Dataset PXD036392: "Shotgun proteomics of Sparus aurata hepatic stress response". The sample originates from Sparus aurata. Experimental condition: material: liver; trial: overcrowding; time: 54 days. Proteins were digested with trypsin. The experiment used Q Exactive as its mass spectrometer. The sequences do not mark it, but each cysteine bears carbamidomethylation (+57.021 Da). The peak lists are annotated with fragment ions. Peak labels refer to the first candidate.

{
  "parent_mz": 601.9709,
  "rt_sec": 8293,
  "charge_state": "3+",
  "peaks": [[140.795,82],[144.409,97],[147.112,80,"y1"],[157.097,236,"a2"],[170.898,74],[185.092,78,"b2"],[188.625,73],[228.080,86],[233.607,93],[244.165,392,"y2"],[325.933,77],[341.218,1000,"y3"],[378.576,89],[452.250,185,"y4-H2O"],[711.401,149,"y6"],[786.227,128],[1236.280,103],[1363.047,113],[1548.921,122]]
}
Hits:
* SPPFFDGLTMQLEPPK	high
Modified residues: none | Elemental formula: C84H126N18O24S | Calculated monoisotopic mass: 1802.8913 Da | Explained intensity: 65% | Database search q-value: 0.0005 | From protein: Cytoplasmic aconitate hydratase (ACO1, A0A671UBX0) | Residues: 665-680 | Taxon: Sparus aurata | Measured neutral mass: 1802.891 Da